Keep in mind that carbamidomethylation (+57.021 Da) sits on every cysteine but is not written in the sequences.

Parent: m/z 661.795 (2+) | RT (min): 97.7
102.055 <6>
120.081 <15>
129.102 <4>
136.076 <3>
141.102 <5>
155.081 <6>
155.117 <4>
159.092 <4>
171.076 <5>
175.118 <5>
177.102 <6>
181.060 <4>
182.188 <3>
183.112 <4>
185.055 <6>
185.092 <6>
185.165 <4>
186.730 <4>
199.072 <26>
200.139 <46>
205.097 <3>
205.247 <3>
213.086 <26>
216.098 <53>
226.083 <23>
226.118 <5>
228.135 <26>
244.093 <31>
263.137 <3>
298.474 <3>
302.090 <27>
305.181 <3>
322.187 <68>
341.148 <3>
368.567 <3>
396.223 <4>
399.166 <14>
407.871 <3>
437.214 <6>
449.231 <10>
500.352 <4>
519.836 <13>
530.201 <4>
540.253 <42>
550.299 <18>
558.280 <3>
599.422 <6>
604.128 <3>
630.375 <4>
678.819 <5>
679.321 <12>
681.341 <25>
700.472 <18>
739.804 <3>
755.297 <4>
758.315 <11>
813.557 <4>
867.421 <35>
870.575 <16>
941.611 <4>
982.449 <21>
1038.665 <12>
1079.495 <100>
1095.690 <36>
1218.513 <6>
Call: NEPDWMLDFR
Reliability: confident
Modifications: none; Calculated mass: 1321.5761 Da; Backbone bonds with an ion: 8 of 9; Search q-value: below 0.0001; Measured neutral mass: 1321.575 Da; Order not shown by the fragments: N1-E2
Peak identities: y1 = 175.12 | y2 = 322.19 | y3 = 437.21 | y4 = 550.30 | y5 = 681.34 | y6 = 867.42 | y7 = 982.45 | y8 = 1079.50 | y8^2 = 540.25 | b2 = 244.09 | b3 = 341.15 | b2-18 = 226.08 | a2 = 216.10 | internal PD-28 = 185.09 | internal PD = 213.09 | internal PDW = 399.17 | internal PDWMLD = 758.32 | imm E = 102.06 | imm F = 120.08 | imm W = 159.09
Probable co-eluting peptide: NIGPAGLTVVIIR [z=2] - b2 = 228.14 | y4 = 500.35 | y5 = 599.42 | y6 = 700.47 | y7 = 813.56 | y8 = 870.58 | y9 = 941.61 | y10 = 1038.67 | y11 = 1095.69

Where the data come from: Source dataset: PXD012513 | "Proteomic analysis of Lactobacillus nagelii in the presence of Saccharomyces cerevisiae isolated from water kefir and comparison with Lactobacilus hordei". Sample conditions: organism: Liquorilactobacillus hordei; strain: TMW 1.1822; material: whole culture cells; treatment: none (single culture); time: 10 hour; medium: water kefir medium. Protein digestion was performed with trypsin. Instrument: Q Exactive HF, HCD.